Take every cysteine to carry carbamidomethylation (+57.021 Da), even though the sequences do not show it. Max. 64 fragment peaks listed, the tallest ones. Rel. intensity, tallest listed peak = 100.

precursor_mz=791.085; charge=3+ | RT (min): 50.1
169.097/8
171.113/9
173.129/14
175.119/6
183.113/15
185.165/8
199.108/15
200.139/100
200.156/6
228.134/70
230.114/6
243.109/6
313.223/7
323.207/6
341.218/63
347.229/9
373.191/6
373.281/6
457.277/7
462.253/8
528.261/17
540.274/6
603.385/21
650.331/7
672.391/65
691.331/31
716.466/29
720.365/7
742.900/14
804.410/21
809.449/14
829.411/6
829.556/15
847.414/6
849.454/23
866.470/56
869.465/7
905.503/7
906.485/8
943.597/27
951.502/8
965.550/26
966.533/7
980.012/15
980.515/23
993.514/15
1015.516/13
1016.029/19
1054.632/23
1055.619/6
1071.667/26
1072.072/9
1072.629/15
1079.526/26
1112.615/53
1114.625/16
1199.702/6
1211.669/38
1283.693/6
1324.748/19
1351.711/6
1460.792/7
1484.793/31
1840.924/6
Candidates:
1. NLLAGGFGGVCLVFVGHPLDTVK as its M+1 isotope: 90%
Elemental formula: C109H172N28O29S
Calculated mass: 2369.2566 Da
Matched intensity: 56%
Protein match: Mitochondrial carnitine/acylcarnitine carrier protein (SLC25A20, O43772)
Residues: 13-35
Measured neutral mass: 2370.233 Da (M+1 peak)
Residues the ladder does not order: N1-L2, G6-F7, G8-V10, P18-L19, T21-K23
Interpreted peaks:
169.097/8 "?"
171.113/9 "?"
173.129/14 "?"
175.119/6 "?"
183.113/15 "?"
185.165/8 "?"
199.108/15 "?"
200.139/100 "a2"
200.156/6 "?"
228.134/70 "b2"
230.114/6 "?"
243.109/6 "?"
313.223/7 "a3"
323.207/6 "b3-H2O"
341.218/63 "b3"
347.229/9 "y3"
373.191/6 "VCL internal"
373.281/6 "?"
457.277/7 "?"
462.253/8 "y4"
528.261/17 "?"
540.274/6 "?"
603.385/21 "?"
650.331/7 "?"
672.391/65 "y6"
691.331/31 "?"
716.466/29 "?"
720.365/7 "?"
742.900/14 "y13++"
804.410/21 "?"
809.449/14 "y7"
829.411/6 "?"
829.556/15 "?"
847.414/6 "?"
849.454/23 "y16++"
866.470/56 "y8"
869.465/7 "?"
905.503/7 "?"
906.485/8 "?"
943.597/27 "?"
951.502/8 "y18++"
965.550/26 "y9"
966.533/7 "?"
980.012/15 "y19++"
980.515/23 "y19++ isotope"
993.514/15 "?"
1015.516/13 "?"
1016.029/19 "?"
1054.632/23 "?"
1055.619/6 "?"
1071.667/26 "?"
1072.072/9 "y21++"
1072.629/15 "?"
1079.526/26 "?"
1112.615/53 "y10"
1114.625/16 "?"
1199.702/6 "?"
1211.669/38 "y11"
1283.693/6 "?"
1324.748/19 "y12"
1351.711/6 "?"
1460.792/7 "?"
1484.793/31 "y13"
1840.924/6 "?"

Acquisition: This one is from Homo sapiens. Sample details: run type: fraction series; strain: MHCC97H; material: cells; health: hepatocellular carcinoma; method: Q Exactive, data-dependent LC-MS/MS; fraction: fraction 20. Fragmented using HCD.